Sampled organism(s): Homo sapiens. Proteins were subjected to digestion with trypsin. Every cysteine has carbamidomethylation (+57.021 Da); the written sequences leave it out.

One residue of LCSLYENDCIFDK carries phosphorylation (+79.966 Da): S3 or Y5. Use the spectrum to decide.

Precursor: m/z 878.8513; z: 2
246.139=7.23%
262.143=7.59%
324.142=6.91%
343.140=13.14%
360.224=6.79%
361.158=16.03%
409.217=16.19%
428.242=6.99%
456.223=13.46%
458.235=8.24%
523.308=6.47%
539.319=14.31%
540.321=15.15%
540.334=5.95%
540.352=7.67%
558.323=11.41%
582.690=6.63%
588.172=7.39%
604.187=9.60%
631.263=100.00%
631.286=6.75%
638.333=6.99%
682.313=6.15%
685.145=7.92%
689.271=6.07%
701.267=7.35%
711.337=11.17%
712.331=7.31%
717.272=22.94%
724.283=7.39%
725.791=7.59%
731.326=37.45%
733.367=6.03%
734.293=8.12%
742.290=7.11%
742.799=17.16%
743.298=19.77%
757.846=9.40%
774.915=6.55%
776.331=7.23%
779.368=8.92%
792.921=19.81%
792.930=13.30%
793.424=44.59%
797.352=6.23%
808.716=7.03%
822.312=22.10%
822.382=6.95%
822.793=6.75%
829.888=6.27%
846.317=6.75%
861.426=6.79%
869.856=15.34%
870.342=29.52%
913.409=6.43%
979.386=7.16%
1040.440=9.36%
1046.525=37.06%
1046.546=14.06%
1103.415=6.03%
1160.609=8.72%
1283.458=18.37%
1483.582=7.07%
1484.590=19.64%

Ion(s) b3 at 361.158 and y9 at 1283.458: match for Y5, no match for S3. The peptide is LCSLY(+79.97)ENDCIFDK, with the modification on Y5.

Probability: 99%
What each peak is: 262.143 is y2, 343.140 is b3-H2O, 361.158 is b3, 456.223 is b4-H2O, 604.187 is int CSLY(+79.97), 682.313 is y5, 689.271 is a5, 717.272 is b5, 742.290 is y11^2, 797.352 is y6, 822.312 is y12^2, 846.317 is b6, 869.856 is precursor-H2O^2, 870.342 is precursor-NH3^2, 1040.440 is y8, 1283.458 is y9, 1483.582 is y11